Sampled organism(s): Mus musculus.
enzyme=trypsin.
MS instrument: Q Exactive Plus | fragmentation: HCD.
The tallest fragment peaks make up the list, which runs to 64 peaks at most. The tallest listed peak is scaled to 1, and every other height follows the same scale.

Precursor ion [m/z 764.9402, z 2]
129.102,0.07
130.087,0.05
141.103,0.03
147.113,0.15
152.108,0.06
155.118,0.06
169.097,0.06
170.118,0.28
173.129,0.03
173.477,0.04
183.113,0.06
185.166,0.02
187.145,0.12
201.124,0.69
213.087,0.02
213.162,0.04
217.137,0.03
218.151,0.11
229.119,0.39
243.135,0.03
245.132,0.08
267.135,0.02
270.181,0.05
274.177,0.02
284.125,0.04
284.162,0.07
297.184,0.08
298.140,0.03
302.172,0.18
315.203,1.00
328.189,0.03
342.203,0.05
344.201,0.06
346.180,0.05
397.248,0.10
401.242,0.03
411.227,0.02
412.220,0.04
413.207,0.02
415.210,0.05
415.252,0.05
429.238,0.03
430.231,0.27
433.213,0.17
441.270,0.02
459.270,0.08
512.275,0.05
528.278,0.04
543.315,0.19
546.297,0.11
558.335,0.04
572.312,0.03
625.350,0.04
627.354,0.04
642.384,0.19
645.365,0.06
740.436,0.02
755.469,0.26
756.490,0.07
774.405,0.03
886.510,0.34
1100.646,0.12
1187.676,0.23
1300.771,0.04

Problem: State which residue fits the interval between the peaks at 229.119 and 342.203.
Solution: The residue mass of leucine or isoleucine (L/I) is 113.084, which matches the gap of 113.084.

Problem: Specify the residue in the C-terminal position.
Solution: Lysine, K.

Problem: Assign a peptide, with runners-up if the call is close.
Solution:
1. DLLSK(hib)MLVIDPAK: 0.90

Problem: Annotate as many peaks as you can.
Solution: 129.102 = y1-18, 130.087 = y1-17, 141.103 = internal-PA-28, 147.113 = y1, 169.097 = internal-PA, 185.166 = internal-LV-28, 201.124 = a2, 213.087 = internal-DP, 213.162 = internal-LV, 217.137 = internal-ML-28, 218.151 = y2, 229.119 = b2, 245.132 = internal-ML, 274.177 = internal-SK(hib)-28, 284.125 = internal-DPA, 284.162 = internal-SK(hib)-18, 302.172 = internal-SK(hib), 315.203 = y3, 328.189 = internal-VID, 342.203 = b3, 344.201 = internal-MLV, 346.180 = internal-K(hib)M, 401.242 = a4, 411.227 = b4-18, 412.220 = y4-18, 413.207 = y4-17, 429.238 = b4, 430.231 = y4, 433.213 = internal-SK(hib)M, 441.270 = internal-LVID, 543.315 = y5, 546.297 = internal-LSK(hib)M, 558.335 = internal-K(hib)MLV, 642.384 = y6, 755.469 = y7, 774.405 = b6, 886.510 = y8, 1100.646 = y9, 1187.676 = y10

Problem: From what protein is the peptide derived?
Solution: Stress-activated protein kinase JNK (Mapk10, E9QN59), residues 364 to 376.

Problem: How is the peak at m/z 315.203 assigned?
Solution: The identity of the m/z 315.203 peak is y3: the last 3 residues (PAK), charge 1+.